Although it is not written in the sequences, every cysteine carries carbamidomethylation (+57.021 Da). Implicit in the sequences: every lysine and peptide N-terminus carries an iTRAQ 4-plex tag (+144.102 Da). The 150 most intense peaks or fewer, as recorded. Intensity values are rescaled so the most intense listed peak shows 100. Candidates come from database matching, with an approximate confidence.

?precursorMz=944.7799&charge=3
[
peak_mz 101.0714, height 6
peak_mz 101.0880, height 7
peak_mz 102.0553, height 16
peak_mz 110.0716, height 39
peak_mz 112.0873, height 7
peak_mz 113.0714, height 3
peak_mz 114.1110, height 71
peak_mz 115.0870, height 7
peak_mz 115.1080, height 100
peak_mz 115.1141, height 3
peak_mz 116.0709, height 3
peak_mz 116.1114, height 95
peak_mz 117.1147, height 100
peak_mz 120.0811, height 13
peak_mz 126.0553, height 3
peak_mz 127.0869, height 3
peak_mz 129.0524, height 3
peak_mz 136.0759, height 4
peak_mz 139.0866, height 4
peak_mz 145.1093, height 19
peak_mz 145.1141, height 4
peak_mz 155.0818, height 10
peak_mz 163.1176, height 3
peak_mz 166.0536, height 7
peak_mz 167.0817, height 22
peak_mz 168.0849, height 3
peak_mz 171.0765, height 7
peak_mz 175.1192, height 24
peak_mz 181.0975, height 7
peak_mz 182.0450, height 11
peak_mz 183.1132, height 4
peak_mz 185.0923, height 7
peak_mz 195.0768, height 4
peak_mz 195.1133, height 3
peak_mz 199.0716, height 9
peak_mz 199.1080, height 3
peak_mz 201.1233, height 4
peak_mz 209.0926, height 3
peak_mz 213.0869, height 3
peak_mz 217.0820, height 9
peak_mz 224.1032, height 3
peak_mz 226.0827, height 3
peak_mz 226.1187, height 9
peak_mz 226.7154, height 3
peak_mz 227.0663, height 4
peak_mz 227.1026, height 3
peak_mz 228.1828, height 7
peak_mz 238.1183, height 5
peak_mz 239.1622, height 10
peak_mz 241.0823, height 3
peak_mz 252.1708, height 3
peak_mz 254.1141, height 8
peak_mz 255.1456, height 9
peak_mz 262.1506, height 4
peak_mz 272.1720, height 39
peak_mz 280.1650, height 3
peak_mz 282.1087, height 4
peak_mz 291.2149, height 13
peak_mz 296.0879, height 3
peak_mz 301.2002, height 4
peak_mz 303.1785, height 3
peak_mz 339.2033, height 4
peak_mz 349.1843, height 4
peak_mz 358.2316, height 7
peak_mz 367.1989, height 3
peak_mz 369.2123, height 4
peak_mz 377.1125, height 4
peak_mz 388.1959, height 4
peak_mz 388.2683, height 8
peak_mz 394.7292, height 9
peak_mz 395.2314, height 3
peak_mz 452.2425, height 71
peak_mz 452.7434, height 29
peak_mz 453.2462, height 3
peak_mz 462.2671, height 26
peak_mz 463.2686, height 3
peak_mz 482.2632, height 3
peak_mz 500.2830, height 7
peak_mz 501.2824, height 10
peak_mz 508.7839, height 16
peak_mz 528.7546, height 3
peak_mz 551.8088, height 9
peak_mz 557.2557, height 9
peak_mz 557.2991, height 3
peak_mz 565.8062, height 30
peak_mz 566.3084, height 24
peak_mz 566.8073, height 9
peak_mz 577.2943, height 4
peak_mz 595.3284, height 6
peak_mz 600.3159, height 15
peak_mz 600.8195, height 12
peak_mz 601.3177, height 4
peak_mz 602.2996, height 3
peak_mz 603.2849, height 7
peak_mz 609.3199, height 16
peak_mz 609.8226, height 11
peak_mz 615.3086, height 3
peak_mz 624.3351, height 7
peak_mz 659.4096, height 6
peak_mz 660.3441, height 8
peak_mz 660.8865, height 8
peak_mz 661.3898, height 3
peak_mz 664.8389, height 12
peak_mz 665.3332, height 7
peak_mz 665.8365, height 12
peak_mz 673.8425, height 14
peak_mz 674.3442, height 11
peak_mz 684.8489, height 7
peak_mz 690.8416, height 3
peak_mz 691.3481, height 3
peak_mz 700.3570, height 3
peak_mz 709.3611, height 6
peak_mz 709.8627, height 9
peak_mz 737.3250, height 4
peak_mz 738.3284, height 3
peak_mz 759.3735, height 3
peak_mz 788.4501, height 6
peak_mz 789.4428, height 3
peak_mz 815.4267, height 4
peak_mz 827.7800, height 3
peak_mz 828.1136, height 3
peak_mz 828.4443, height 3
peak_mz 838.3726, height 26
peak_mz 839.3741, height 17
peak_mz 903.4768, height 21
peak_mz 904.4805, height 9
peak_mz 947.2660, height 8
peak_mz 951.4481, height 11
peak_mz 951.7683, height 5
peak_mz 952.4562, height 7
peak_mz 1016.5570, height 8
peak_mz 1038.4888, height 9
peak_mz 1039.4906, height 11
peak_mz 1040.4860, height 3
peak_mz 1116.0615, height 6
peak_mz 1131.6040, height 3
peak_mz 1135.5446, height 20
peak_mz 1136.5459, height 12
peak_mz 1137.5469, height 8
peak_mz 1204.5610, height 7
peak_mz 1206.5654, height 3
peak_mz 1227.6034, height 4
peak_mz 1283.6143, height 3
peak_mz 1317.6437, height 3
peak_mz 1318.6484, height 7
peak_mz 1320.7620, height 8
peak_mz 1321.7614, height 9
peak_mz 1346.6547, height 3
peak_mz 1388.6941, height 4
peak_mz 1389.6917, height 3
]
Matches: {"NKQEDLNSEALS(+79.97)PSITCDLSSR": "99%"}
Modified residues: phosphorylation on S12; Mass error: -2.6 ppm; Matched intensity: 67%; Protein match: Activating transcription factor 7-interacting protein 1 (Atf7ip, Q7TT18); Residues: 101-122; Stretches of unproven order: N1-Q3, L11-S12
Fragment annotation: 101.0714 is imm Q | 102.0553 is imm E | 112.0873 is imm R-NH3 | 114.1110 is tag reporter | 115.1080 is tag reporter | 115.1141 is tag reporter | 116.1114 is tag reporter | 117.1147 is tag reporter | 145.1093 is whole tag | 167.0817 is int PS-H2O | 168.0849 is int PS-H2O isotope | 175.1192 is y1 | 183.1132 is int SI-H2O | 185.0923 is int PS | 199.0716 is int SE-H2O | 201.1233 is int SI | 217.0820 is int SE | 262.1506 is y2 | 349.1843 is y3 | 377.1125 is int TCD | 394.7292 is b4++ | 395.2314 is b4++ isotope | 452.2425 is b5++ | 452.7434 is b5++ isotope | 453.2462 is b5++ 2nd isotope | 462.2671 is y4 | 463.2686 is y4 isotope | 508.7839 is b6++ | 565.8062 is b7++ | 566.3084 is b7++ isotope | 566.8073 is b7++ 2nd isotope | 577.2943 is y5 | 600.3159 is b8-H2O++ | 600.8195 is b8-H2O++ isotope | 601.3177 is b8-H2O++ 2nd isotope | 609.3199 is b8++ | 609.8226 is b8++ isotope | 659.4096 is b3 | 664.8389 is b9-H2O++ | 673.8425 is b9++ | 674.3442 is b9++ isotope | 700.3570 is b10-H2O++ | 709.3611 is b10++ | 709.8627 is b10++ isotope | 737.3250 is y6 | 738.3284 is y6 isotope | 759.3735 is y14-H3PO4++ | 788.4501 is b4 | 838.3726 is y7 | 839.3741 is y7 isotope | 903.4768 is b5 | 904.4805 is b5 isotope | 951.4481 is y8 | 952.4562 is y8 isotope | 1016.5570 is b6 | 1038.4888 is y9 | 1039.4906 is y9 isotope | 1040.4860 is y9 2nd isotope | 1135.5446 is y10 | 1136.5459 is y10 isotope | 1137.5469 is y10 2nd isotope | 1204.5610 is y11-H3PO4 | 1317.6437 is y12-H3PO4 | 1388.6941 is y13-H3PO4 | 1389.6917 is y13-H3PO4 isotope

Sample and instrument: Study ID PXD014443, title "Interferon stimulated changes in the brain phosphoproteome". The sample was obtained from Mus musculus. Sample conditions: material: primary astrocytes; extract: singly phosphorylated peptides; fraction: 2. The digesting enzyme was trypsin. The mass spectrometer used for acquisition was Q Exactive.